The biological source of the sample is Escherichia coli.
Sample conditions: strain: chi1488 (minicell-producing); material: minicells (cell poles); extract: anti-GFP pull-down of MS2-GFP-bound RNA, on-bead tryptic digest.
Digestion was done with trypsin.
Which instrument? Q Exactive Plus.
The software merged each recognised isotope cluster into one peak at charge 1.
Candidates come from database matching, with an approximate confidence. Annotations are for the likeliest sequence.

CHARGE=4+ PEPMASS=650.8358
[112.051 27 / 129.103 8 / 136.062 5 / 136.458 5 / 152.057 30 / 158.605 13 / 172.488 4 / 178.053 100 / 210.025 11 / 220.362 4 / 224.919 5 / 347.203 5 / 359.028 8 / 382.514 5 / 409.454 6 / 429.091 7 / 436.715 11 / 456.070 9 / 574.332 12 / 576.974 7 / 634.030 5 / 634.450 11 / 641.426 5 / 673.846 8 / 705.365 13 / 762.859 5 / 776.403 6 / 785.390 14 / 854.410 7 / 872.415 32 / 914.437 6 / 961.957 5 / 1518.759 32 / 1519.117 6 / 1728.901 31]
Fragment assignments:
y(3) +ATR 347.203
y(5) +QV 574.332
y(6) +M 705.365
y(7) +A 776.403
y(12)++ 673.846
y(14) +TA 1518.759
y(16) +PL 1728.901
y(16)+++ 576.974
b(7) 785.390
b(8) +S 872.415
b(8)++ 436.715
b(8)-H2O 854.410
Best candidate: RIQGQSDSPLTAKGEQQAMQVATR - 90%
Modifications: none; Molecular formula: C106H182N36O38S; Theoretical neutral mass: 2599.3136 Da; Precursor mass error: +0.2 ppm; Share of listed intensity explained: 38%; Species: Escherichia coli; Precursor neutral mass: 2599.314 Da; Order not shown by the fragments: R1-D7, P9-L10, T11-A12, K13-Q17, Q20-V21, A22-R24